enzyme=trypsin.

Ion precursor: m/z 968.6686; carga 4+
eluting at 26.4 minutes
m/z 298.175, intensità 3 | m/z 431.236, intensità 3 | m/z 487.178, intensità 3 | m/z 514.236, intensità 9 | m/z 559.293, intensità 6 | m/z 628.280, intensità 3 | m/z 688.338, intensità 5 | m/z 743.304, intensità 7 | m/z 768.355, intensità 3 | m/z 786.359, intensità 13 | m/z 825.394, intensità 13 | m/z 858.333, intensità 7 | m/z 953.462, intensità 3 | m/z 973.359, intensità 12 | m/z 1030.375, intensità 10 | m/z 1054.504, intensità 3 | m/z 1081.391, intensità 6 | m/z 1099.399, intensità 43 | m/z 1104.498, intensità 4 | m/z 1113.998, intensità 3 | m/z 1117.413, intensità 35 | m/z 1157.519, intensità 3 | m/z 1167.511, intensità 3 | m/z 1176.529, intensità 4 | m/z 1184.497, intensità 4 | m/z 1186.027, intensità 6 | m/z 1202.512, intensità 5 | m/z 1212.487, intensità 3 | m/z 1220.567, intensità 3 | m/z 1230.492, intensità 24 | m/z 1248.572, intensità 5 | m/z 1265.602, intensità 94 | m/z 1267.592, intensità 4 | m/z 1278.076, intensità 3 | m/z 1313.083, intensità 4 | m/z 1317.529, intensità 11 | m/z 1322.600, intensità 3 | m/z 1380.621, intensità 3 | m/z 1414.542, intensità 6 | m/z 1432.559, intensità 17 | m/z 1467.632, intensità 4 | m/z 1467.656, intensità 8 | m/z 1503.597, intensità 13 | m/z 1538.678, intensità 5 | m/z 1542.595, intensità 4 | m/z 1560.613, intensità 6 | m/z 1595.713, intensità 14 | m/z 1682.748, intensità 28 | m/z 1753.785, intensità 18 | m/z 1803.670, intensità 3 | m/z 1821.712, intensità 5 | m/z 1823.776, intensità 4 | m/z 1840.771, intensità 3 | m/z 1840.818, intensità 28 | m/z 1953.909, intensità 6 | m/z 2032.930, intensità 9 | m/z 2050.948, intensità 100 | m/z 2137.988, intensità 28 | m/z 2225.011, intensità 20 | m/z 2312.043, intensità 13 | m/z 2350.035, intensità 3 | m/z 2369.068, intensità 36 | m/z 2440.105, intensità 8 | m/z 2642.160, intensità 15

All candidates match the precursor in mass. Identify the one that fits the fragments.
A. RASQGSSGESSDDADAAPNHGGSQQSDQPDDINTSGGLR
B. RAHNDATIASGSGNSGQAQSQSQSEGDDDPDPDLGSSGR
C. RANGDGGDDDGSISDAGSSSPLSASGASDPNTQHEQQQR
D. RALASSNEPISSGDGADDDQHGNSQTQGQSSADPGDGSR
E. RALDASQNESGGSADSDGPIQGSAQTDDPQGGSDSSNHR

Option C.

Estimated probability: 99%
Annotation:
298.175 → int. SPL
431.236 → y3
487.178 → b10^2+
514.236 → b5
559.293 → y4
628.280 → b7
688.338 → y5
743.304 → b8
825.394 → y6
858.333 → b9
953.462 → y7
973.359 → b10
1030.375 → b11
1054.504 → y8
1099.399 → b12-H2O
1104.498 → y21-NH3^2+
1117.413 → b12
1176.529 → y23-NH3^2+
1212.487 → b13-H2O
1220.567 → y24^2+
1230.492 → b13
1248.572 → y10-NH3
1265.602 → y10
1278.076 → y25^2+
1313.083 → y26-NH3^2+
1317.529 → b14
1380.621 → y11
1414.542 → b15-H2O
1432.559 → b15
1467.656 → y12
1503.597 → b16
1538.678 → y13
1542.595 → b17-H2O
1560.613 → b17
1595.713 → y14
1682.748 → y15
1753.785 → y16
1821.712 → b20
1823.776 → y17-NH3
1840.771 → b38-NH3^2+
1840.818 → y17
1953.909 → y18
2032.930 → y19-H2O
2050.948 → y19
2137.988 → y20
2225.011 → y21
2312.043 → y22
2369.068 → y23
2440.105 → y24
2642.160 → y26